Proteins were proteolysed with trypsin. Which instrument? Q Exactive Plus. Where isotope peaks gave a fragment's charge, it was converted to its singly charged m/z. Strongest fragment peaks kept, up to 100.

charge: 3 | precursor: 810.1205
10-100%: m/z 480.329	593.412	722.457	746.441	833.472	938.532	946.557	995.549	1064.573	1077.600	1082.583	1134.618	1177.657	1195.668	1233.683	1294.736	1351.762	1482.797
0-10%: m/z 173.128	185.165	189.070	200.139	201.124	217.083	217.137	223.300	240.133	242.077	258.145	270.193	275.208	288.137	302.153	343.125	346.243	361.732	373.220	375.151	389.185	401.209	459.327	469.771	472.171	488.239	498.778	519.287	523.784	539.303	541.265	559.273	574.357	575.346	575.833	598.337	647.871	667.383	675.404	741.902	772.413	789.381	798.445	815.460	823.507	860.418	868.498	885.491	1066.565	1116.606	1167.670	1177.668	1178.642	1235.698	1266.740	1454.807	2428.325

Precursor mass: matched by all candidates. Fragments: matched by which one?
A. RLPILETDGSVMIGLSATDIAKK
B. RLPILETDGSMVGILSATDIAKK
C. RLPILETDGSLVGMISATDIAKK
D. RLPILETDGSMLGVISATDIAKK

The peptide is RLPILETDGSLVGMISATDIAKK (C).

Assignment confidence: 99%
Peaks accounted for: [(173.128, "internal-SL-CO"), (189.070, "internal-GM"), (200.139, "internal-AK"), (201.124, "internal-SL"), (217.083, "internal-TD"), (240.133, "internal-GSL-H2O"), (258.145, "internal-GSL"), (270.193, "b2"), (275.208, "y2"), (288.137, "internal-VGM"), (302.153, "internal-GMI"), (346.243, "y3"), (361.732, "b6++"), (375.151, "internal-SATD"), (389.185, "internal-GMIS"), (459.327, "y4"), (469.771, "b8++"), (480.329, "b4"), (539.303, "y10++"), (574.357, "y5"), (593.412, "b5"), (598.337, "b11++"), (647.871, "b12++"), (667.383, "b13-H2O++"), (675.404, "y6"), (722.457, "b6"), (741.902, "b14++"), (746.441, "y7"), (798.445, "b15++"), (815.460, "y8-H2O"), (823.507, "b7"), (833.472, "y8"), (938.532, "b8"), (946.557, "y9"), (995.549, "b9"), (1064.573, "b10-H2O"), (1077.600, "y10"), (1082.583, "b10"), (1116.606, "y11-H2O"), (1134.618, "y11"), (1167.670, "a11"), (1177.657, "b11-H2O"), (1178.642, "b11-NH3"), (1195.668, "b11"), (1233.683, "y12"), (1266.740, "a12"), (1294.736, "b12"), (1351.762, "b13"), (1454.807, "a14"), (1482.797, "b14")]